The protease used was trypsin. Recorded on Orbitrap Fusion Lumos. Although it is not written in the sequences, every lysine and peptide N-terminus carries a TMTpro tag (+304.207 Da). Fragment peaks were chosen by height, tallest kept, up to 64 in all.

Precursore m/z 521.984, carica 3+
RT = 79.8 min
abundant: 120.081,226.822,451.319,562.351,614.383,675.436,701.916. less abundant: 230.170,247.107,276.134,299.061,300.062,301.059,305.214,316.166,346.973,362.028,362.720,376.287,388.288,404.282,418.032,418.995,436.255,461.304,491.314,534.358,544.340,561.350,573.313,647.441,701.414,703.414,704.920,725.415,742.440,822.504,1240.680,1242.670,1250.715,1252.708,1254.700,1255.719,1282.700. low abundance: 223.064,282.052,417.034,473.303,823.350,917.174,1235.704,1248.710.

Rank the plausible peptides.
#1 VSALFQYK (confidence 0.99)

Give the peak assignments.
451.32 -> y1; 614.38 -> y2; 742.44 -> y3; 404.28 -> b1; 491.31 -> b2; 562.35 -> b3; 675.44 -> b4; 822.50 -> b5; 725.42 -> y3-NH3; 473.30 -> b2-H2O; 544.34 -> b3-H2O; 376.29 -> a1; 534.36 -> a3; 647.44 -> a4; 276.13 -> int FQ; 120.08 -> F immonium; 305.21 -> intact tag

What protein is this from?
Large ribosomal subunit assembly factor BipA (typA, Q6MRF0), residues 253 to 260.

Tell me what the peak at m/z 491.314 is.
The annotation at m/z 491.314 is b2, which stands for the first 2 residues (VS), charge 1+.

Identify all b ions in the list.
b1, b2, b3, b4 and b5.

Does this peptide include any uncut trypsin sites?
No missed cleavages.